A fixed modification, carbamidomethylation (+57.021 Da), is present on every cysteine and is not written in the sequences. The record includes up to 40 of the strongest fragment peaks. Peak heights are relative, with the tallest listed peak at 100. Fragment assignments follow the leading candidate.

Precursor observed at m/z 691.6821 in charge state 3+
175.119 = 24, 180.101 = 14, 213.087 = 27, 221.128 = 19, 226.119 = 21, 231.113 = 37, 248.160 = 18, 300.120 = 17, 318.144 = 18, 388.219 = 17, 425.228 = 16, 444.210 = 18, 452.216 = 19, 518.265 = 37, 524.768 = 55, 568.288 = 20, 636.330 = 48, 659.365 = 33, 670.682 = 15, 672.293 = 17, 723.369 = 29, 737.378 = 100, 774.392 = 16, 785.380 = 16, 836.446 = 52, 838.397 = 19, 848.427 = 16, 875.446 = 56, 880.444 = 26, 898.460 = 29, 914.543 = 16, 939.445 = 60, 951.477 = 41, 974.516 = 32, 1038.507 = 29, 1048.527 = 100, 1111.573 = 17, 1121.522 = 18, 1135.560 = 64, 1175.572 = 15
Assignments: 248.160: y2; 388.219: y4-64; 444.210: b4; 452.216: y4; 518.265: b9^2; 672.293: b6; 723.369: y7; 785.380: b7; 838.397: y8; 875.446: y9-64; 880.444: b8-18; 898.460: b8; 939.445: y9; 974.516: y10-64; 1038.507: y10; 1111.573: y11-64; 1175.572: y11
Candidate: ADKENNILHVTDTGIGM(+15.99)TK, 99%
Precursor mass error: +1.8 ppm | Backbone bonds with an ion: 10 of 18 | Measured neutral mass: 2072.024 Da | Order taken from the database: A1-E4, T13-I15, G16-M17, T18-K19

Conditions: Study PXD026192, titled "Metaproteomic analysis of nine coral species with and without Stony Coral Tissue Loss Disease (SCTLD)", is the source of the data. For digestion, trypsin was used. Spectra from Orbitrap Fusion Lumos.